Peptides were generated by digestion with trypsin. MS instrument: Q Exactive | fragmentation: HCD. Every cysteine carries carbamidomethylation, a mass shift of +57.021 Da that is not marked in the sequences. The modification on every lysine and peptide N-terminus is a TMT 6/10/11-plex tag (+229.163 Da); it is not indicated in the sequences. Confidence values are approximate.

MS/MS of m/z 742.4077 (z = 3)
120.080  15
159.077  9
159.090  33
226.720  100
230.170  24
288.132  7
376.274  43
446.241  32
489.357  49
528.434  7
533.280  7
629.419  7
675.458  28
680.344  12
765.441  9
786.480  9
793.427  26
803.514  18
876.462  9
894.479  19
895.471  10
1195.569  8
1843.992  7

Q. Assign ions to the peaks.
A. y1 = 376.274, y2 = 489.357, y4 = 675.458, y5 = 803.514, b2 = 446.241, b3 = 533.280, b4 = 680.344, b5 = 793.427, b6 = 894.479, b8 = 1195.569, y5-NH3 = 786.480, b6-H2O = 876.462, a5 = 765.441, TW internal = 288.132, imm. F = 120.080, imm. W = 159.090, whole tag = 230.170, b6 isotope = 895.471

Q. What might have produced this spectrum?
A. TN[+0.9840]SFLTWDNLQSVLK (98%)

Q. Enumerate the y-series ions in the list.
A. y1, y2, y4 and y5.

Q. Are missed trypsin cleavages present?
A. No, none.

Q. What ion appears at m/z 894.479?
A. Assignment for m/z 894.479: b6, i.e. the first 6 residues (TNSFLT), charge 1+.

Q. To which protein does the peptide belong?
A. Isocitrate dehydrogenase [NAD] catalytic subunit 6, mitochondrial (IDH6, Q8LG77), residues 88 to 102.